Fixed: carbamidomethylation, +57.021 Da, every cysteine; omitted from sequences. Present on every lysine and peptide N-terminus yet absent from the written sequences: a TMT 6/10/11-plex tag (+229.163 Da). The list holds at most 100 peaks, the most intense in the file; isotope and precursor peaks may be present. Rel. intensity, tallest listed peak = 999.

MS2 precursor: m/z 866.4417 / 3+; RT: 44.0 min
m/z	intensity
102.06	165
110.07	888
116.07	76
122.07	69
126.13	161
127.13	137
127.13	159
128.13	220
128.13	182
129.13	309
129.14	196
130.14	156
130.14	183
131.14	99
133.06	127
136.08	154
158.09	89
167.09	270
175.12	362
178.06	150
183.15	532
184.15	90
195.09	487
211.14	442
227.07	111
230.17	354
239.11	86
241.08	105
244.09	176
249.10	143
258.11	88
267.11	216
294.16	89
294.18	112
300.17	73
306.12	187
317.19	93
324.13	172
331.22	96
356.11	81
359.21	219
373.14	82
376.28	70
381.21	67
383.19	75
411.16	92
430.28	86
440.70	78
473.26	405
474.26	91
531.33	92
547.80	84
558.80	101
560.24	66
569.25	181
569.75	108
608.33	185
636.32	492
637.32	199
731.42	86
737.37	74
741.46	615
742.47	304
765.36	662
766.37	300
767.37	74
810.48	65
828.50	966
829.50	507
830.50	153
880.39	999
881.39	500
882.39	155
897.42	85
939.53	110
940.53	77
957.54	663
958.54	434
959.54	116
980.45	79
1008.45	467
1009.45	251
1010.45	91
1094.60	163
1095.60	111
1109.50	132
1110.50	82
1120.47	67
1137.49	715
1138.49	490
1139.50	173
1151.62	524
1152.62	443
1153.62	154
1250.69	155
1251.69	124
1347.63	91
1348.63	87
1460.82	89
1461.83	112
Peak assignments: y(1) +R at 175.12 | y(3) +AA at 317.19 | y(4) +L at 430.28 | y(5) +T at 531.33 | y(7) +PI at 741.46 | y(8) +S at 828.50 | y(9) +E at 957.54 | y(10) +H at 1094.60 | y(10)++ at 547.80 | y(11) +G at 1151.62 | y(12) +V at 1250.69 | y(14) +PL at 1460.82 | b(1) +E at 359.21 | b(2) +N at 473.26 | b(3) +Y at 636.32 | b(4) +E at 765.36 | b(5) +D at 880.39 | b(6) +Q at 1008.45 | b(7) +E at 1137.49 | b(9) +PL at 1347.63 | y(1)-NH3 at 158.09 | y(3)-NH3 at 300.17 | y(8)-H2O at 810.48 | y(9)-H2O at 939.53 | b(7)-NH3 at 1120.47 | a(1) at 331.22 | a(3) at 608.33 | a(4) at 737.37 | a(6) at 980.45 | a(7) at 1109.50 | int GH-CO at 167.09 | int PL-CO at 183.15 | int GH at 195.09 | int PL at 211.14 | int HE-CO at 239.11 | int DQ at 244.09 | int HE-H2O at 249.10 | int QE at 258.11 | int HE at 267.11 | int VGH at 294.16 | int GHE-H2O at 306.12 | int GHE at 324.13 | int EDQ at 373.14 | int GHES at 411.16 | imm. E at 102.06 | imm. H at 110.07 | imm. Y at 136.08 | intact tag at 230.17 | reporter at 126.13 | reporter at 127.13 | reporter at 127.13 | reporter at 128.13 | reporter at 128.13 | reporter at 129.13 | reporter at 129.14 | reporter at 130.14 | reporter at 130.14 | reporter at 131.14 | int PL-CO 13C at 184.15 | b(2) 13C at 474.26 | b(3) 13C at 637.32 | y(7) 13C at 742.47 | b(4) 13C at 766.37 | b(4) 13C2 at 767.37 | y(8) 13C at 829.50 | y(8) 13C2 at 830.50 | b(5) 13C at 881.39 | b(5) 13C2 at 882.39 | y(9)-H2O 13C at 940.53 | y(9) 13C at 958.54 | y(9) 13C2 at 959.54 | b(6) 13C at 1009.45 | b(6) 13C2 at 1010.45 | y(10) 13C at 1095.60 | a(7) 13C at 1110.50 | b(7) 13C at 1138.49 | b(7) 13C2 at 1139.50 | y(11) 13C at 1152.62 | y(11) 13C2 at 1153.62 | y(12) 13C at 1251.69 | b(9) 13C at 1348.63 | y(14) 13C at 1461.83
Call: ENYEDQEPLVGHESPITLAAR
How sure: confident
Molecular formula: C110[13C]4H178N29[15N]O39
Error: +2.3 ppm
Share of listed intensity explained: 92%
Source protein: 182 kDa tankyrase-1-binding protein (Tnks1bp1, P58871)

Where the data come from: The biological material was derived from Mus musculus. Cleavage enzyme: trypsin. Instrument: Q Exactive, HCD.